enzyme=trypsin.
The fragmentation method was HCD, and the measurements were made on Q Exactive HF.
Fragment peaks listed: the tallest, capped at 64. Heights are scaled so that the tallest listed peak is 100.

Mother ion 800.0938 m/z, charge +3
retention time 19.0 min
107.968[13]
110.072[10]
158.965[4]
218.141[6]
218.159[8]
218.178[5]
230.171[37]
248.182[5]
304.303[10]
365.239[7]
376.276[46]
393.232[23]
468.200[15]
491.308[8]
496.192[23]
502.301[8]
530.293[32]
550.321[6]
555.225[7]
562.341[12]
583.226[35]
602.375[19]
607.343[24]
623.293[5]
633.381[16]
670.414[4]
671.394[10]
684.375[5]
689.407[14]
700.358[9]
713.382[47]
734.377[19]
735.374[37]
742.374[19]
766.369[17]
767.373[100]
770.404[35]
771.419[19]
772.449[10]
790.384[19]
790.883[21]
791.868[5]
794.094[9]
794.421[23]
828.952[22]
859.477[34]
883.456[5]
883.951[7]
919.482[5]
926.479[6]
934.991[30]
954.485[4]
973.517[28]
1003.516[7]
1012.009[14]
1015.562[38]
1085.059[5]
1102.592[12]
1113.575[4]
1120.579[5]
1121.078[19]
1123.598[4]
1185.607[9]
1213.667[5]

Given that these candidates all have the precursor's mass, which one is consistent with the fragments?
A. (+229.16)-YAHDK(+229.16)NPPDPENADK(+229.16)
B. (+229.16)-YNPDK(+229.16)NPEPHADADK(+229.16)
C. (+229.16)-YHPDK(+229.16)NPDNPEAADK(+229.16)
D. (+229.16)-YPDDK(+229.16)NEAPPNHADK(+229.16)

Choice C ((+229.16)-YHPDK(+229.16)NPDNPEAADK(+229.16)). Per candidate, the matched b and y ions number 7 for A, 7 for B, 21 for C and 7 for D.

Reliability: confident, 99%
Annotation:
713.382  b8^2
376.276  y1
230.171  cleaved tag
770.404  b9^2
859.477  y6
530.293  b2
934.991  y13^2
973.517  y7
607.343  b6^2
393.232  b1
794.421  p-NH3^3
828.952  y11^2
742.374  b4
633.381  y4
1012.009  b14^2
562.341  y3
110.072  Imm-H
1185.607  y9
794.094  p-H2O^3
491.308  y2
502.301  a2
1003.516  y14^2
365.239  a1
883.951  b11^2 iso1
550.321  b5^2
926.479  y13-NH3^2
883.456  b11^2
1213.667  b6
954.485  b13^2